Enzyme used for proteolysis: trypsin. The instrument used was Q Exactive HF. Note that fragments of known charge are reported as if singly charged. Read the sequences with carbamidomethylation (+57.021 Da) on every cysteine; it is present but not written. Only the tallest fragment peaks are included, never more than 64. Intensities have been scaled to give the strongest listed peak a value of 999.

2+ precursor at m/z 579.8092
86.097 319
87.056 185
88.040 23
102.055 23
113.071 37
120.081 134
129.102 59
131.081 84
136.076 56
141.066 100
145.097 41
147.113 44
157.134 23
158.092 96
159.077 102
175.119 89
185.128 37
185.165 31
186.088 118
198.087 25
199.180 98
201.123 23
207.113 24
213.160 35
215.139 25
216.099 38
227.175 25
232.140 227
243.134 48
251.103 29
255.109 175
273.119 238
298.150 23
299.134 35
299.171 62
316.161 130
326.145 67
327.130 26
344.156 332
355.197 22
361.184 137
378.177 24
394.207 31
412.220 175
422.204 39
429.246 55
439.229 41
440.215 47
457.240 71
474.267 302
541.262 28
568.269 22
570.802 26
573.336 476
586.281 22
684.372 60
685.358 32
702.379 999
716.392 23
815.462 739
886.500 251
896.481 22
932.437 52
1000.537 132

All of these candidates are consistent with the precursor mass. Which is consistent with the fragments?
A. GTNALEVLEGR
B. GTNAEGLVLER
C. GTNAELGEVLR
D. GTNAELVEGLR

A.

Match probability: 0.99
Marked peaks: 86.097 imm. L/I, 87.056 imm. N, 102.055 imm. E, 131.081 a2, 141.066 b2-H2O, 157.134 internal AL-CO, 158.092 y1-NH3, 159.077 b2, 175.119 y1, 185.128 internal AL, 185.165 internal VL-CO, 186.088 internal NA, 198.087 internal TN-H2O, 213.160 internal VL, 215.139 internal LE-CO, 216.099 internal TN, 232.140 y2, 243.134 internal LE, 255.109 b3-H2O, 273.119 b3, 299.171 internal NAL, 316.161 a4, 326.145 b4-H2O, 327.130 b4-NH3, 344.156 b4, 361.184 y3, 429.246 a5, 439.229 b5-H2O, 440.215 b5-NH3, 457.240 b5, 474.267 y4, 568.269 b6-H2O, 570.802 precursor-H2O 2+, 573.336 y5, 586.281 b6, 684.372 y6-H2O, 685.358 b7, 702.379 y6, 815.462 y7, 886.500 y8, 1000.537 y9